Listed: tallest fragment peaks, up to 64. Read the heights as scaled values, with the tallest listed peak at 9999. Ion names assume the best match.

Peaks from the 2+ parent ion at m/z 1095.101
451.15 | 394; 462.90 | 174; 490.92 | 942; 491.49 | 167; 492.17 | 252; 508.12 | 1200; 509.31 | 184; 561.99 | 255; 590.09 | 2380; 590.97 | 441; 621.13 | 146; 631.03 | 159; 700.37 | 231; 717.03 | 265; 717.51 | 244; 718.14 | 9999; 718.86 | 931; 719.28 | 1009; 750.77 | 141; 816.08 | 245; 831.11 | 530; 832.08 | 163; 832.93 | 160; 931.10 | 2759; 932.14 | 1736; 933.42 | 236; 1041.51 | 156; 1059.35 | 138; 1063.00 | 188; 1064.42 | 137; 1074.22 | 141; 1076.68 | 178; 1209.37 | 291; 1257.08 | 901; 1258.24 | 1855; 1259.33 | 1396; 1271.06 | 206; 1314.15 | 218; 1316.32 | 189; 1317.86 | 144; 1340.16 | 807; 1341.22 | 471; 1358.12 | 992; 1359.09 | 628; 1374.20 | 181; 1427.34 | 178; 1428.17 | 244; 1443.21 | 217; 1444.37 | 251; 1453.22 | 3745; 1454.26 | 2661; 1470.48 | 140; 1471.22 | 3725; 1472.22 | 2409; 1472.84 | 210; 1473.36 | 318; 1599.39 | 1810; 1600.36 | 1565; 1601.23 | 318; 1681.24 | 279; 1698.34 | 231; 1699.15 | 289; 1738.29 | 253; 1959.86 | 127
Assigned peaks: 451.15 [y1 +K(tmtpro)]; 508.12 [y2 +G]; 621.13 [y3 +L]; 718.14 [y4 +P]; 831.11 [y5 +I]; 1258.24 [y8 +YYT]; 1599.39 [y11 +PED]; 490.92 [b2 +(tmtpro)-GE]; 590.09 [b3 +V]; 816.08 [b5 +PE]; 931.10 [b6 +D]; 1340.16 [b9-H2O]; 1453.22 [b10-H2O]; 561.99 [a3]; 509.31 [y2 isotope]; 590.97 [b3 isotope]; 832.08 [y5 isotope]; 1259.33 [y8 isotope]; 1341.22 [b9-H2O isotope]; 1454.26 [b10-H2O isotope]; 1600.36 [y11 isotope]
Shortlist:
- (tmtpro)-GEVPEDYYTIPLGK(tmtpro)	near certain
Modified residues: a TMTpro tag on the N-terminus and a TMTpro tag on K14; Elemental formula: C89[13C]14H159N17[15N]4O30; Calculated monoisotopic mass: 2188.1913 Da; Share of listed intensity explained: 63%; Neutral mass: 2188.187 Da; Order taken from the database: G1-E2, P4-E5, Y7-T9

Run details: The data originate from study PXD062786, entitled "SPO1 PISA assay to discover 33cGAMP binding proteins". Taxonomy: Bacillus phage SPO1. Sample conditions: material: phage-infected cell lysate; extract: soluble protein after heat treatment (PISA); multiplexed conditions: buffer control, 3′3′-cGAMP 200 µM, 3′3′-cGG 200 µM; heat gradient 48–58 °C. Digested with trypsin. The fragmentation method was CID, and the measurements were made on Orbitrap Eclipse. Low-resolution MS/MS; allow 0.5 m/z on fragment masses.